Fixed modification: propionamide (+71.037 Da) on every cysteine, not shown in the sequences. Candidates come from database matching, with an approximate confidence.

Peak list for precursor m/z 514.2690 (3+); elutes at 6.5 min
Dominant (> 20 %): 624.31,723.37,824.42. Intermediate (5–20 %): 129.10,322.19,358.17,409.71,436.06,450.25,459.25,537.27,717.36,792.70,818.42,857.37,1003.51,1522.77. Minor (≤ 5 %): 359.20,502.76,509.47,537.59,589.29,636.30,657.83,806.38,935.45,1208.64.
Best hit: KKGGSMQTVSSQFR
Reliability: 0.99
Other possibilities: nothing close
Modified residues: none | Formula: C64H109N21O21S | Bond coverage: 7 of 13 | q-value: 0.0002 | Order not shown by the fragments: G3-Q7, F13-R14
Ion assignments: {"b2(2+)": 129.10, "y2": 322.19, "b8(2+)": 409.71, "y3": 450.25, "b9(2+)": 459.25, "b10(2+)": 502.76, "y4": 537.27, "y5": 624.31, "b7": 717.36, "y6": 723.37, "b8": 818.42, "y7": 824.42, "y8-NH3": 935.45}

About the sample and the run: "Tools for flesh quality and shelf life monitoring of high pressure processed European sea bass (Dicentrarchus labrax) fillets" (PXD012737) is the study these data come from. organism=Dicentrarchus labrax. Conditions of this sample: run type: pooled QC. Proteins were digested with trypsin. Run on TripleTOF 5600.